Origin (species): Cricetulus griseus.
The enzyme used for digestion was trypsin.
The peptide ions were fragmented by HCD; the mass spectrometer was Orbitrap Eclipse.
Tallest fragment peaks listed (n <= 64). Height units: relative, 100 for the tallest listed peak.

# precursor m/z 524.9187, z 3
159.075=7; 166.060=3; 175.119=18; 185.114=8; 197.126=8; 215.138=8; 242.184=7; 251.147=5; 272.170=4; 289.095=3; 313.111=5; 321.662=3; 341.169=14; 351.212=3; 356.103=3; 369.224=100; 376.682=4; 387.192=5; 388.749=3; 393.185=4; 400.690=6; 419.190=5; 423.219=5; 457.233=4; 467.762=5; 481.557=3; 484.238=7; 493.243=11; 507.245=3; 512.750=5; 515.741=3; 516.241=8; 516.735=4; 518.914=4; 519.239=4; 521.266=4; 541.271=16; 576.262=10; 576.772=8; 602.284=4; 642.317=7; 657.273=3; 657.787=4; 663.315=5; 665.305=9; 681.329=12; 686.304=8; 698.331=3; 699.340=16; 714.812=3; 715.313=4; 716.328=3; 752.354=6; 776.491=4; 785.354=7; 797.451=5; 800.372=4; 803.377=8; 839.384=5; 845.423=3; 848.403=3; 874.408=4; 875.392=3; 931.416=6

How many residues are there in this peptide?
It contains 15 residues.

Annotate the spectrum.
{"175.12": "y1 +R", "272.17": "y2 +P", "369.22": "y3 +P", "185.11": "y3++", "541.27": "y5 +GD", "642.32": "y6 +T", "321.66": "y6++", "699.34": "y7 +G", "242.18": "b2 +LK", "803.38": "b7", "874.41": "b8 +A", "516.74": "b10++ +GT", "351.21": "y3-H2O", "681.33": "y7-H2O", "341.17": "y7-H2O++", "752.35": "y8-H2O", "376.68": "y8-H2O++", "839.38": "y9-H2O", "657.27": "y13-H2O++", "698.33": "b6-H2O", "785.35": "b7-H2O", "393.19": "b7-H2O++", "518.91": "parent-H2O+++", "519.24": "parent-NH3+++", "159.08": "internal SA"}

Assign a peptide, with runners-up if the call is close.
* LKEEDTSAGTGDPPR [99%]

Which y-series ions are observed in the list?
y1, y2, y3, y5, y6 and y7.

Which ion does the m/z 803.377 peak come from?
Peak at m/z 803.377, assigned b7: the first 7 residues (LKEEDTS), charge 1+.

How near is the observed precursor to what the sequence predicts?
Computed m/z 524.9215, giving -5.4 ppm error.

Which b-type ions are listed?
b2, b7, b8 and b10.